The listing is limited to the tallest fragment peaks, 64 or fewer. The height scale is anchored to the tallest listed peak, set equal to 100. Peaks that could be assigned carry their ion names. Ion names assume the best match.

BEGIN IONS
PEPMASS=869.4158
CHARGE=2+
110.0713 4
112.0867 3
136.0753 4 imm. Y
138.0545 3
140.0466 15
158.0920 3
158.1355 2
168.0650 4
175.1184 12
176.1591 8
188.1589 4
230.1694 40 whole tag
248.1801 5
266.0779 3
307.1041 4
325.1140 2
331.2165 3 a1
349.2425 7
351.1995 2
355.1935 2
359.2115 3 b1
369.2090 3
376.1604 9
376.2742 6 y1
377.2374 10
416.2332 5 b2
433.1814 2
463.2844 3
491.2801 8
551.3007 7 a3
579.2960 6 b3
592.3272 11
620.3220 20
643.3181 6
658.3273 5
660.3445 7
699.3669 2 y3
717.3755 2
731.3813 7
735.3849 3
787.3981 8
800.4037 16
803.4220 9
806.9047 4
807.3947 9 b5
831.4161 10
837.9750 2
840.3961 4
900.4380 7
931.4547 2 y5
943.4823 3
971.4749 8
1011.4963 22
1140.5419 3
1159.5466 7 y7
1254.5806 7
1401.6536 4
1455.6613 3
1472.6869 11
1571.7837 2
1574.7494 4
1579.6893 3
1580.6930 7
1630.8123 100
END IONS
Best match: [+229.1629]-EGYPMMTC[+57.0215]YK[+229.1629]
Reliability: favoured, 70%
Neutral mass: 1736.817 Da

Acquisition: The sample analysed here came from Nematostella vectensis. Conditions of this sample: material: decellularized mesoglea (extracellular matrix). The protease used was trypsin. Data were collected on Q Exactive.